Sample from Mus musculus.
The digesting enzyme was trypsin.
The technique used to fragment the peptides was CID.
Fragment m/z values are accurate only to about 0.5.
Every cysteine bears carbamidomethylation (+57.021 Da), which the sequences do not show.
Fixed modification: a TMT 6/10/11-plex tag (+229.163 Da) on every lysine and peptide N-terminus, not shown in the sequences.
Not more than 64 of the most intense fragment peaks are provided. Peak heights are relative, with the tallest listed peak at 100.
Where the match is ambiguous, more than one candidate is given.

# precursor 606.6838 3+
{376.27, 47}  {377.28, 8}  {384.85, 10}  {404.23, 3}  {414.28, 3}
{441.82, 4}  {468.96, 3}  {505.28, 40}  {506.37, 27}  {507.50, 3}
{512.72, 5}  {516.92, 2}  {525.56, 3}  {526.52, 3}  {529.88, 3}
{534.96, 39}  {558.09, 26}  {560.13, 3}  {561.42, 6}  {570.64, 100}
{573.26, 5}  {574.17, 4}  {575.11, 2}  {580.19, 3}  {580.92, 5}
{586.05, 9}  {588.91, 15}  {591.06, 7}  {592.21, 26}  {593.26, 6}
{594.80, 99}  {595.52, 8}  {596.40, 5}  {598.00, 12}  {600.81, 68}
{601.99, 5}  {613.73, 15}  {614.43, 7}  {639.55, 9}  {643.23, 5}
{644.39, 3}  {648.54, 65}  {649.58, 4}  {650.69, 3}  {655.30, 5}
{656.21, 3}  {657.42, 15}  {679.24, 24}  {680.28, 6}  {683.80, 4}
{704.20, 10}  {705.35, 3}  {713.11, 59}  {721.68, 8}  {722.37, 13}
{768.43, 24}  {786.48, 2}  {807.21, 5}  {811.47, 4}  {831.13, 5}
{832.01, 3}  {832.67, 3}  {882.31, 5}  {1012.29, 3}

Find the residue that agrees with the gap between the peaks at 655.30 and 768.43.
It works out to 113.13, which fits leucine or isoleucine (L/I) (residue mass 113.08).

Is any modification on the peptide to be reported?
No, none to report.

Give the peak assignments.
ion	m/z
y1	376.27
y1 iso1	377.28
b5²⁺	384.85
y6²⁺	404.23
b2	414.28
y2	505.28
b8²⁺	534.96
b9²⁺	570.64
y3	592.21
y3 iso1	593.26
p-H2O³⁺	600.81
b10²⁺	613.73
b11-H2O²⁺	648.54
b4	655.30
b11²⁺	657.42
y4	679.24
y4 iso1	680.28
b12-H2O²⁺	713.11
b12²⁺	722.37
b5	768.43

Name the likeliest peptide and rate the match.
AIQILNEGASSEK (high, 99%)